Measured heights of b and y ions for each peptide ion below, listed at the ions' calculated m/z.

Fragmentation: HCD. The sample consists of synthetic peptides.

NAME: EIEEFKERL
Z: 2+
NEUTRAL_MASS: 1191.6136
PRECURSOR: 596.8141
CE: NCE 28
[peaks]
243.134/27 "b2"
288.203/10 "y2"
346.708/8 "y5²⁺"
372.177/11 "b3"
411.229/8 "y6²⁺"
417.246/20 "y3"
475.751/58 "y7²⁺"
501.219/7 "b4"
531.267/47 "b8²⁺"
532.293/28 "y8²⁺"
545.341/32 "y4"
648.288/3 "b5"
692.409/50 "y5"
821.452/47 "y6"
905.425/2 "b7"
950.494/100 "y7"

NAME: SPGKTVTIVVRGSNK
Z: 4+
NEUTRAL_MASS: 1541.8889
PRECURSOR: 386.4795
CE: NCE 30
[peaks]
131.081/3 "y2²⁺"
147.113/63 "y1"
185.092/12 "b2"
261.156/8 "y2"
291.515/2 "y8³⁺"
325.198/2 "y9³⁺"
330.693/19 "y6²⁺"
370.208/8 "b4"
380.227/100 "y7²⁺"
399.243/4 "b12³⁺"
405.209/7 "y4"
428.254/4 "b13³⁺"
434.602/5 "y12³⁺"
436.769/71 "y8²⁺"
442.266/5 "b9²⁺"
453.609/10 "y13³⁺"
466.268/4 "b14³⁺"
471.256/9 "b5"
485.960/34 "y14³⁺"
487.293/73 "y9²⁺"
536.827/15 "y10²⁺"
570.325/5 "b6"
587.351/27 "y11²⁺"
598.362/4 "b12²⁺"
651.399/3 "y12²⁺"
660.379/28 "y6"
671.372/7 "b7"
679.909/9 "y13²⁺"
759.447/47 "y7"
872.531/9 "y8"
973.579/13 "y9"
1072.647/2 "y10"

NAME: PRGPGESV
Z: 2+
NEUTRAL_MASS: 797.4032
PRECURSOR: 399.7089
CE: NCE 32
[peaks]
118.086/50 "y1"
205.118/58 "y2"
233.132/12 "b5²⁺"
254.161/31 "b2"
297.653/17 "b6²⁺"
311.183/9 "b3"
341.169/17 "b7²⁺"
408.235/2 "b4"
465.257/38 "b5"
594.299/100 "b6"
681.331/30 "b7"
701.358/7 "y7"

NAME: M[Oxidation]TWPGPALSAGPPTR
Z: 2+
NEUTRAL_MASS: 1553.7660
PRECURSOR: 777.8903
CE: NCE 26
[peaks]
175.119/2 "y1"
249.090/23 "b2"
435.170/36 "b3"
470.272/3 "y4"
483.772/1 "y10²⁺"
527.294/4 "y5"
560.809/25 "y12²⁺"
589.244/2 "b5"
598.331/2 "y6"
653.849/28 "y13²⁺"
685.363/6 "y7"
704.373/3 "y14²⁺"
798.447/3 "y8"
966.537/8 "y10"
1023.558/7 "y11"
1120.611/100 "y12"
1306.690/4 "y13"

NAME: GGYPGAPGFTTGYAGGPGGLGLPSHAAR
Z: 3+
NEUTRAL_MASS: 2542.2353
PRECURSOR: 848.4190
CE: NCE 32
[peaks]
175.119/10 "y1"
227.630/2 "y4²⁺"
246.156/6 "y2"
278.114/7 "b3"
317.193/8 "y3"
319.672/23 "y6²⁺"
375.166/2 "b4"
376.214/3 "y7²⁺"
404.725/4 "y8²⁺"
432.188/3 "b5"
454.252/6 "y4"
461.267/2 "y9²⁺"
489.778/2 "y10²⁺"
503.225/27 "b6"
541.284/6 "y5"
566.815/17 "y12²⁺"
595.325/6 "y13²⁺"
623.836/6 "y14²⁺"
638.337/100 "y6"
659.355/4 "y15²⁺"
740.886/1 "y16²⁺"
751.421/8 "y7"
769.397/5 "y17²⁺"
808.442/44 "y8"
819.921/4 "y18²⁺"
870.445/7 "y19²⁺"
921.526/8 "y9"
943.979/2 "y20²⁺"
972.490/3 "y21²⁺"
978.548/8 "y10"
1021.016/45 "y22²⁺"
1035.569/7 "y11"
1056.535/2 "y23²⁺"
1063.484/2 "b12"
1085.045/4 "y24²⁺"
1132.622/16 "y12"
1189.644/7 "y13"
1246.665/19 "y14"
1297.585/1 "b14"
1317.702/12 "y15"
1480.766/3 "y16"
1537.787/5 "y17"
1638.835/3 "y18"
1739.882/2 "y19"

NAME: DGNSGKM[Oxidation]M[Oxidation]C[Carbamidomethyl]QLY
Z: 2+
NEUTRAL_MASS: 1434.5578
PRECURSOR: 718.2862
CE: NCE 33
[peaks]
173.056/52 "b2"
182.081/100 "y1"
287.099/95 "b3"
295.165/90 "y2"
353.645/10 "b7²⁺"
374.131/61 "b4"
423.224/5 "y3"
427.163/77 "b8²⁺"
431.152/17 "b5"
507.178/79 "b9²⁺"
559.247/20 "b6"
571.207/24 "b10²⁺"
627.749/14 "b11²⁺"
632.262/4 "y10²⁺"
706.282/30 "b7"
853.318/36 "b8"
1005.420/5 "y7"
1013.349/26 "b9"
1062.442/7 "y8"
1141.407/21 "b10"
1149.474/4 "y9"

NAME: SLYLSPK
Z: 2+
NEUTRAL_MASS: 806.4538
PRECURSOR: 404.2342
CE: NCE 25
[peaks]
147.113/2 "y1"
201.123/22 "b2"
244.166/20 "y2"
304.176/4 "y5²⁺"
331.198/18 "y3"
360.718/3 "y6²⁺"
364.187/4 "b3"
444.282/14 "y4"
607.345/100 "y5"
720.429/3 "y6"

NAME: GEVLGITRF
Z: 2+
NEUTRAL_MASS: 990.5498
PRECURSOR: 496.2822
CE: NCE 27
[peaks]
166.086/4 "y1"
187.071/28 "b2"
286.140/46 "b3"
322.187/2 "y2"
353.716/3 "y6²⁺"
399.224/5 "b4"
403.250/2 "y7²⁺"
423.235/11 "y3"
456.245/2 "b5"
536.319/11 "y4"
593.341/100 "y5"
706.425/56 "y6"
805.493/14 "y7"
826.478/3 "b8"

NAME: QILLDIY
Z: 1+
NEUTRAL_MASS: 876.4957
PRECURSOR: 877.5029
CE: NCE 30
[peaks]
242.150/100 "b2"
295.165/12 "y2"
355.234/90 "b3"
468.318/8 "b4"
583.345/47 "b5"
696.429/6 "b6"

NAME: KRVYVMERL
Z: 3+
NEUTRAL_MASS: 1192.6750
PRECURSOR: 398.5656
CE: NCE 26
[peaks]
132.102/3 "y1"
274.171/5 "b4²⁺"
274.647/6 "y4²⁺"
285.203/1 "b2"
288.203/5 "y2"
323.705/5 "b5²⁺"
384.272/2 "b3"
417.246/35 "y3"
533.297/10 "y8²⁺"
547.335/9 "b4"
548.286/100 "y4"
646.404/6 "b5"
647.354/17 "y5"
810.418/2 "y6"

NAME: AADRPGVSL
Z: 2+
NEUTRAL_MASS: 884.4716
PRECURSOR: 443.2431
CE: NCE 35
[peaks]
132.102/81 "y1"
143.081/22 "b2"
219.134/100 "y2"
258.108/3 "b3"
334.180/4 "b7²⁺"
377.696/3 "b8²⁺"
414.210/43 "b4"
472.277/11 "y5"
511.262/2 "b5"
568.284/63 "b6"
628.378/20 "y6"
667.352/89 "b7"
743.405/81 "y7"
754.384/40 "b8"
814.442/39 "y8"